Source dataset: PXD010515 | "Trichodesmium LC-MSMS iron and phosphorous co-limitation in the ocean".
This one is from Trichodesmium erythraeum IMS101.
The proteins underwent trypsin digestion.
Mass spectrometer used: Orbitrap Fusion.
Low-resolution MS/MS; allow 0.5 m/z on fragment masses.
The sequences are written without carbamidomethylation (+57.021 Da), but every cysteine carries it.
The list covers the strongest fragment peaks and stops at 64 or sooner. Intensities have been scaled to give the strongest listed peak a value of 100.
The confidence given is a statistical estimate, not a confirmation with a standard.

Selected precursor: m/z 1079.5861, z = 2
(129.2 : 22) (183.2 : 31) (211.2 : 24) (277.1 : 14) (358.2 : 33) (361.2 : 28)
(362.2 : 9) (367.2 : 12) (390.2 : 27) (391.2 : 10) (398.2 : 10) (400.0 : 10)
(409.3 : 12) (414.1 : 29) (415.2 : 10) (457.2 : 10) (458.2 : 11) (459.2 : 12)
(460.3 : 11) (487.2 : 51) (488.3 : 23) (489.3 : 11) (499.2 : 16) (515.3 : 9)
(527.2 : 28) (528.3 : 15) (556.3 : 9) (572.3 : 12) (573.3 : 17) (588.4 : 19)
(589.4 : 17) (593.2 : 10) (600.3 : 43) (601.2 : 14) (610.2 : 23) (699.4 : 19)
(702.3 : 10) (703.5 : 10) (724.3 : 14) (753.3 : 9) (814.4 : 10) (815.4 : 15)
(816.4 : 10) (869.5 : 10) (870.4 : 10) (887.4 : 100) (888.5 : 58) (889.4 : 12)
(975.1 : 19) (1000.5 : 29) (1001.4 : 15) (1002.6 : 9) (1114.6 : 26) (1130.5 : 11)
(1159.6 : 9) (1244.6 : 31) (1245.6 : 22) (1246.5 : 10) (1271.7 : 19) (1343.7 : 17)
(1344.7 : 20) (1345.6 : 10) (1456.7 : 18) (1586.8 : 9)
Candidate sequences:
  SKPIFELVDELPSDNITIK, probability 98%
PTMs: none; Chemical formula: C98H160N22O32; Precursor error: +0.3 ppm; Cleavages seen: 9 of 18; Protein: Uncharacterized protein (Tery_1809, Q114K8); Protein positions: 2-20; Species: Trichodesmium erythraeum; Precursor neutral mass: 2157.158 Da
Peak annotations: y3 361.2, y3 isotope 362.2, a4 398.2, b4-NH3 409.3, y4-NH3 457.2, b9^2 515.3, b5-NH3 556.3, b5 573.3, y5 588.4, b6 702.3, b7 815.4, b7 isotope 816.4, y8-H2O 869.5, y8 887.4, y8 isotope 888.5, y9 1000.5, y9 isotope 1001.4, a10 1130.5, y11 1244.6, y11 isotope 1245.6, b11 1271.7, y12 1343.7, y13 1456.7